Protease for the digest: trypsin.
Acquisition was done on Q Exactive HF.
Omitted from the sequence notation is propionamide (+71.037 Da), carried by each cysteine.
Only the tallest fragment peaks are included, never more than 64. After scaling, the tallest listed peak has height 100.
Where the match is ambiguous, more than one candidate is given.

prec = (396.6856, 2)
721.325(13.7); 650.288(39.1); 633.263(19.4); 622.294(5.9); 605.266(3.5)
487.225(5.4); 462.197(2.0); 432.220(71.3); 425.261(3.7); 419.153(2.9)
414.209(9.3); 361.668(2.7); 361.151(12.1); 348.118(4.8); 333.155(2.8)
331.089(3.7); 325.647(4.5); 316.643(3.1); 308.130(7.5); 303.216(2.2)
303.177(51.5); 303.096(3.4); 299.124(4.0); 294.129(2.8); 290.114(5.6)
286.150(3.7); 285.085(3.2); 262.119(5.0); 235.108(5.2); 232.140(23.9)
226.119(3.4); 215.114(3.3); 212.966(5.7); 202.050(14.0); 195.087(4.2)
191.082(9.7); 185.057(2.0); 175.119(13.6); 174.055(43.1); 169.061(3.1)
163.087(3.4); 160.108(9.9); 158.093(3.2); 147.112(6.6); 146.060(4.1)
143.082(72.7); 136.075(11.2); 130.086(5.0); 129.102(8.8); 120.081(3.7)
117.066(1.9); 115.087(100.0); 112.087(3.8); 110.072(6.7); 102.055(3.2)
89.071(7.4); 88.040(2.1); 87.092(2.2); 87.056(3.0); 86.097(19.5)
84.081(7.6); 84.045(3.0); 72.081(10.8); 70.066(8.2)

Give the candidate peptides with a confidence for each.
AAW(+31.99)EAGR, probable

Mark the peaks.
84.045 Imm-E-18
102.055 Imm-E
112.087 Imm-R-17
115.087 a2
143.082 b2
158.093 y1-17
175.119 y1
215.114 y2-17
232.140 y2
262.119 internal-AW(+31.99)-28
286.150 y3-17
290.114 internal-AW(+31.99)
303.177 y3
316.643 y5-18^2
325.647 y5^2
333.155 a3
348.118 internal-W(+31.99)E
361.151 b3
414.209 y4-18
419.153 internal-AW(+31.99)E
432.220 y4
633.263 y5-17
650.288 y5
721.325 y6

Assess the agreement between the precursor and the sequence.
Error in ppm: +0.5 (calculated m/z 396.6854).